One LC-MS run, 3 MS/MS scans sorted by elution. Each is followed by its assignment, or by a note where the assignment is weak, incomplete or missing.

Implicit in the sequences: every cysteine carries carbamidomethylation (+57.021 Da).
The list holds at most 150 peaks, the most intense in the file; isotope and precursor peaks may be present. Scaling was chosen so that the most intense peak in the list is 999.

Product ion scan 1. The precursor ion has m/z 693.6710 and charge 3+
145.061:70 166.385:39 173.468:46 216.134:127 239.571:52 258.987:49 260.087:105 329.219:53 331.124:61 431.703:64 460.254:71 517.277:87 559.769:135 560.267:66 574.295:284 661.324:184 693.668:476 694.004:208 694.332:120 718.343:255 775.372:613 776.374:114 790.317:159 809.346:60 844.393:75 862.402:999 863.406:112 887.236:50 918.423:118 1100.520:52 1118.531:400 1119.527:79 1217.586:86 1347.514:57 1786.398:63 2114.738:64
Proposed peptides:
#1 LSKPSSTSASGDVSGGSGGGGQAK | 0.90
Explained peaks:
ion	m/z
y11	862.402
y10	775.372
prec+++	693.668
b12	1118.531
y7	574.295
y9	718.343
prec+++ M+1	694.004
y8	661.324
b12++	559.769
internal-SK	216.134
y10 M+1	776.374
y11 M+1	863.406
internal-SGD	260.087
y6	517.277
b13	1217.586
b12 M+1	1119.527
y11-H2O	844.393
y5	460.254
internal-SG	145.061
b12++ M+1	560.267
y11++	431.703
internal-ASGD	331.124
b3	329.219
b12-H2O	1100.520

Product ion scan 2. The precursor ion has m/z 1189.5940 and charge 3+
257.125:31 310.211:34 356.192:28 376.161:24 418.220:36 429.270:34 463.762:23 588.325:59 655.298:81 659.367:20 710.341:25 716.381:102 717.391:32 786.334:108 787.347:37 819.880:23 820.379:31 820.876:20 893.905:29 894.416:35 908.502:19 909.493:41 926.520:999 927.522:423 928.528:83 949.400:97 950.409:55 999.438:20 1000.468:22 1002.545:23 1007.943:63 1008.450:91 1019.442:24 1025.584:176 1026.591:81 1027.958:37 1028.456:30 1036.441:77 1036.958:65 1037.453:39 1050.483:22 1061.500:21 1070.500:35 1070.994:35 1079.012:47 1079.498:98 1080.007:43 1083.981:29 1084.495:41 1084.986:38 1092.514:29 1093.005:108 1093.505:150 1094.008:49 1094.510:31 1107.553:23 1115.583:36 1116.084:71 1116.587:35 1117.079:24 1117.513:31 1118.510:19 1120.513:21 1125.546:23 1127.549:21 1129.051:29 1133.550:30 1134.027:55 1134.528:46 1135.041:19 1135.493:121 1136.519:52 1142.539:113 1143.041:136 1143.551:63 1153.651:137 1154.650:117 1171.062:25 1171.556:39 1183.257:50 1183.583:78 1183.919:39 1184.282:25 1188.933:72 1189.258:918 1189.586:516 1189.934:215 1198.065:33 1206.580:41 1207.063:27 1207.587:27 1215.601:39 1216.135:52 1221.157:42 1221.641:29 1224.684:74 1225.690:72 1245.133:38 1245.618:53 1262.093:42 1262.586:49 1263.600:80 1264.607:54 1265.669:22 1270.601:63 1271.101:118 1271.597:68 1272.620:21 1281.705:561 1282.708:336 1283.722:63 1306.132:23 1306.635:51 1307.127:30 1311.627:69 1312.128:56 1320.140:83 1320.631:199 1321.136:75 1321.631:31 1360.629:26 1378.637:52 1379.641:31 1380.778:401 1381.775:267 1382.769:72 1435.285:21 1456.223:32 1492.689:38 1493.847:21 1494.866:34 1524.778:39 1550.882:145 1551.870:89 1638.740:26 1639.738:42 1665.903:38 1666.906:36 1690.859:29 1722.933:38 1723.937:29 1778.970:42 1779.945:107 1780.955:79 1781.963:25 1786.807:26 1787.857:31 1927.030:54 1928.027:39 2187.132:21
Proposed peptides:
#1 GKGGSMHMYSVKN(deam)NFFGGNGIVGAQVPIGAGLGWR picked at isotope +2 | 0.45
#2 GKGGSMHMYSVKNNFFGGN(deam)GIVGAQVPIGAGLGWR picked at isotope +2 | 0.35
#3 GKGGSMHMYSVKNN(deam)FFGGNGIVGAQVPIGAGLGWR picked at isotope +2 | 0.05
Explained peaks for the leading candidate:
ion	m/z
y9	926.520
prec+++ M+1	1189.258
y13	1281.705
prec+++ M+2	1189.586
y9 M+1	927.522
y14	1380.778
y13 M+1	1282.708
y14 M+1	1381.775
b26++ M+1	1320.631
y10	1025.584
b21++ M+1	1093.505
y16	1550.882
y11	1153.651
b22++ M+1	1143.041
b11	1135.493
b25++ M+1	1271.101
y11 M+1	1154.650
b22++	1142.539
b21++	1093.005
b8	786.334
y7	716.381
b9	949.400
b19++ M+1	1008.450
b26++	1320.140
y9 M+2	928.528
b7	655.298
y10 M+1	1026.591
b12	1263.600
prec-NH3+++ M+1	1183.583
b10	1036.441
b26++ M+2	1321.136
y12	1224.684
y14 M+2	1382.769
prec+++	1188.933
y12 M+1	1225.690
b26-NH3++	1311.627
b25++ M+2	1271.597
y13 M+2	1283.722
b22++ M+2	1143.551
b19++	1007.943
b25++	1270.601
y5	588.325
b26-NH3++ M+1	1312.128
b9 M+1	950.409
b22-NH3++	1134.027
b12 M+1	1264.607
b13	1378.637
prec-NH3+++	1183.257
b21++ M+2	1094.008
b25-NH3++ M+1	1262.586
b22-NH3++ M+1	1134.528
b25-NH3++	1262.093
y19	1778.970
b15	1639.738
y9-NH3	909.493
b24++	1206.580
b23++ M+1	1171.556
b10 M+1	1037.453
prec-NH3+++ M+2	1183.919
b14	1492.689
b20-NH3++	1027.958
y3	418.220
internal-VPI	310.211
b24-NH3++	1198.065
b15++	820.379
b11-H2O	1117.513
internal-GAQ	257.125
b13 M+1	1379.641
b26++ M+3	1321.631
b21++ M+3	1094.510
b20-NH3++ M+1	1028.456
b22-H2O++	1133.550
b21-H2O++	1083.981
b16++	893.905
internal-VGAQ	356.192
b13-H2O	1360.629
b16	1786.807
b23++	1171.062
internal-FGGN	376.161
y9++	463.762
y15	1493.847
y22	2187.132
b19-NH3++	999.438
y6	659.367
b15++ M+1	820.876
b11-H2O M+1	1118.510

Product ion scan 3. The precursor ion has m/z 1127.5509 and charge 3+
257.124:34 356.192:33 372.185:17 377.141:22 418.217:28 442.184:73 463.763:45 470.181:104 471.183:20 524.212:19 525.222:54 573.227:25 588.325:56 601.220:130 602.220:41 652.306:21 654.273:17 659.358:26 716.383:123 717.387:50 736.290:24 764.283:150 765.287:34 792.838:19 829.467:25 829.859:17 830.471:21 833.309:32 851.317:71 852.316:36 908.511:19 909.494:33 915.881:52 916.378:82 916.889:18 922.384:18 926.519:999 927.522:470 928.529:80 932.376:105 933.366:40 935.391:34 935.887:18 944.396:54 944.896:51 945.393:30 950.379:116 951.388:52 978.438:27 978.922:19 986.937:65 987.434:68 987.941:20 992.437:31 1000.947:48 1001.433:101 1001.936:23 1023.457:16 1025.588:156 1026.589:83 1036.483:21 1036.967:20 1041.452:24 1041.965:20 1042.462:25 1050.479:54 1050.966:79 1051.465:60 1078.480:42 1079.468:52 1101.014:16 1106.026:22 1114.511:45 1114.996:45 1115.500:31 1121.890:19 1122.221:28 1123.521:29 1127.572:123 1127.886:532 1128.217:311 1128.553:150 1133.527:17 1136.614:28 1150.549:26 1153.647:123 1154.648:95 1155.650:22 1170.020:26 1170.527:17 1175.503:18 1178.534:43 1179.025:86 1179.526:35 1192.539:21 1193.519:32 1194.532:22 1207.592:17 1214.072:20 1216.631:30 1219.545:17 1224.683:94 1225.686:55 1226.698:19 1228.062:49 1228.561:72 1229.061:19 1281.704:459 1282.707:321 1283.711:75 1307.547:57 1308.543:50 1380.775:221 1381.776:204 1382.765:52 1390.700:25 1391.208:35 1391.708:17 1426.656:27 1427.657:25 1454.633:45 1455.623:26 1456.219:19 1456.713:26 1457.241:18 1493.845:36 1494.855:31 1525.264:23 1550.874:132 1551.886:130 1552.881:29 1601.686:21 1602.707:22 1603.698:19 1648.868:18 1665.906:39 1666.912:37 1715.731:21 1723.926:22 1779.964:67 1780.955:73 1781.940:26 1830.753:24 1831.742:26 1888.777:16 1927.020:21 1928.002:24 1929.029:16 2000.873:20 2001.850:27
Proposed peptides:
#1 GGSMHMYSVKNN(deam)FFGGNGIVGAQVPIGAGLGWR picked at isotope +1 | 0.50
#2 GGSMHMYSVKN(deam)NFFGGNGIVGAQVPIGAGLGWR picked at isotope +1 | 0.40
Explained peaks for the leading candidate:
ion	m/z
y9	926.519
y9 M+1	927.522
y13	1281.704
y13 M+1	1282.707
y14	1380.775
y14 M+1	1381.776
y10	1025.588
b7	764.283
y16	1550.874
b6	601.220
y16 M+1	1551.886
y11	1153.647
y7	716.383
b9	950.379
b9-H2O	932.376
b5	470.181
y11 M+1	1154.648
y12	1224.683
y10 M+1	1026.589
y9 M+2	928.529
y13 M+2	1283.711
a5	442.184
b8	851.317
b12	1307.547
y5	588.325
y12 M+1	1225.686
a10	1050.479
b9 M+1	951.388
b12 M+1	1308.543
y7 M+1	717.387
y9++	463.763
b10	1078.480
b6 M+1	602.220
y15	1493.845
b8 M+1	852.316
internal-GAQ	257.124
b18-NH3++	935.391
b7 M+1	765.287
internal-VGAQ	356.192
y9-NH3	909.494
b8-H2O	833.309
y15 M+1	1494.855
y16 M+2	1552.881
y11-NH3	1136.614
y3	418.217
y6	659.358
a6	573.227
y8	829.467
a7	736.290
y11 M+2	1155.650
b16	1715.731
b14	1601.686
y8 M+1	830.471
b5 M+1	471.183
y12 M+2	1226.698
internal-NN(deam)FF	524.212
b14-NH3++	792.838
b18-NH3++ M+1	935.887
b11-NH3	1175.503
a9	922.384
b12++	654.273
b15++	829.859

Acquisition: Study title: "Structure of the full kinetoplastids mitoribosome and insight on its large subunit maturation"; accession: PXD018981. The study's record names Leishmania tarentolae and Trypanosoma cruzi cruzi. Enzyme used for proteolysis: trypsin. These spectra were measured on Q Exactive.